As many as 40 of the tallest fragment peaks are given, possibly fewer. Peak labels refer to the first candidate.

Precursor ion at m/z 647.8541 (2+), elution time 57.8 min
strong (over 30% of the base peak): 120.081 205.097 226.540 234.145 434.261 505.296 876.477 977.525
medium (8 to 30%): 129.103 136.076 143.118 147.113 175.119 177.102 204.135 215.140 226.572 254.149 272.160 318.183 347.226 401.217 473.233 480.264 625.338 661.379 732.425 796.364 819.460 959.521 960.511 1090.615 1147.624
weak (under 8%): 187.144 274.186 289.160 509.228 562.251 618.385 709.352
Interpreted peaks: 120.081 -> F immonium, 129.103 -> y1-H2O, 147.113 -> y1, 177.102 -> a2, 187.144 -> int(LT-CO), 205.097 -> b2, 215.140 -> int(LT), 234.145 -> y2, 254.149 -> int(GLT-H2O), 272.160 -> int(GLT), 318.183 -> b3, 347.226 -> y3, 401.217 -> b4-H2O, 434.261 -> y4, 480.264 -> y10-H2O^2+, 505.296 -> y5, 618.385 -> y6, 732.425 -> y7, 819.460 -> y8, 876.477 -> y9, 959.521 -> y10-H2O, 960.511 -> y10-NH3, 977.525 -> y10, 1090.615 -> y11, 1147.624 -> y12
Best match: FGLTGSNIASISK
Conf.: very strong
Chemical formula: C57H95N15O19; Cleavages seen: 12 of 12; From protein: Transketolase (FOMPIDRAFT_1056926, S8EL82); Protein positions: 651-663

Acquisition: The sample was prepared from Fomitopsis pinicola. Digestion was done with trypsin. Note that the instrument was Orbitrap Exploris 480.